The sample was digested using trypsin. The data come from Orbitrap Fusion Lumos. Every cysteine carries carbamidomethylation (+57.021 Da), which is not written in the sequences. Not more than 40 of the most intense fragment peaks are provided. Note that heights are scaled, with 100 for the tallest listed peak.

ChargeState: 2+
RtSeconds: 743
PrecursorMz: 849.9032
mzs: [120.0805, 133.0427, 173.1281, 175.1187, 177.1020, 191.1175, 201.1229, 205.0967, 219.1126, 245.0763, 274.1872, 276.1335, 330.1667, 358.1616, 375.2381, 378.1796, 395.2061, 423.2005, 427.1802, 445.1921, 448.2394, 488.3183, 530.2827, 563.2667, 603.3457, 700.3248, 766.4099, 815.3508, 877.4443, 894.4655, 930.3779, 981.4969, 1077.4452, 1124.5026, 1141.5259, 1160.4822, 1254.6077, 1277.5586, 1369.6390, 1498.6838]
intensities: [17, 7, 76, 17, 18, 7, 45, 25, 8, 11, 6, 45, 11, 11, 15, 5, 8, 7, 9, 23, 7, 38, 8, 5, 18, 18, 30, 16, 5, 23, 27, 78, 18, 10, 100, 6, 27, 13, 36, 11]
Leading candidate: SLEDLCSQYDLTVR
Certainty: very strong
Elemental formula: C71H115N19O27S
Error: -0.7 ppm
Matched intensity: 70%
Bonds covered: 12 of 13
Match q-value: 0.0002
Measured neutral mass: 1697.792 Da
Stretches of unproven order: S1-L2
Identified fragments:
1141.5259 → y9
981.4969 → y8
173.1281 → a2
201.1229 → b2
488.3183 → y4
1369.6390 → y11
766.4099 → y6
1254.6077 → y10
894.4655 → y7
445.1921 → b4
603.3457 → y5
175.1187 → y1
375.2381 → y3
245.0763 → int. ED
358.1616 → int. LED
330.1667 → b3
1498.6838 → y12
1124.5026 → y9-NH3
427.1802 → b4-H2O
133.0427 → immonium C(cam)
274.1872 → y2
877.4443 → y7-NH3